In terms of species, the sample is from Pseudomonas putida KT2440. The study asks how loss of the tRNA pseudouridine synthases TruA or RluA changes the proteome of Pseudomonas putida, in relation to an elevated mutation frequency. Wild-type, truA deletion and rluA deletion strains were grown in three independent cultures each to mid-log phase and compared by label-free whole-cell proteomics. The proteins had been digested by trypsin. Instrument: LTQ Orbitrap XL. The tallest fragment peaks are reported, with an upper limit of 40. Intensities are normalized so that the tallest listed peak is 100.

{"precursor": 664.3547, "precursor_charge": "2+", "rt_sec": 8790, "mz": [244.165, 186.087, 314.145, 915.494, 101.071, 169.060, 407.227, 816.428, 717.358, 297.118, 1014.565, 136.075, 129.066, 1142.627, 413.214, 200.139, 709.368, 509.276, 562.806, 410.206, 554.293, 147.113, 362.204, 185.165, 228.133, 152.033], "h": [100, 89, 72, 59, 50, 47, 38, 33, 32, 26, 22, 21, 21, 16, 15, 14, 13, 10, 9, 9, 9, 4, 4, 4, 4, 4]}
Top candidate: GQQVVVYFYPK
Estimated probability: 0.99
Modified residues: none; Formula: C65H94N14O16; Monoisotopic mass: 1326.6972 Da; Share of listed intensity explained: 93%; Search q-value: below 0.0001; Protein: thioredoxin-dependent peroxiredoxin (PP_1235, Q88NH4); Location: 29-39; Protein's organism: Pseudomonas putida; Neutral mass: 1326.695 Da; Order not shown by the fragments: G1-Q2
Annotation: [(101.071, "immonium Q"), (136.075, "immonium Y"), (147.113, "y1"), (169.060, "b2-NH3"), (186.087, "b2"), (200.139, "int. QV-CO"), (228.133, "int. QV"), (244.165, "y2"), (297.118, "b3-NH3"), (314.145, "b3"), (362.204, "int. VVY"), (407.227, "y3"), (410.206, "int. VYF"), (413.214, "b4"), (509.276, "int. VVYF"), (554.293, "y4"), (717.358, "y5"), (816.428, "y6"), (915.494, "y7"), (1014.565, "y8"), (1142.627, "y9")]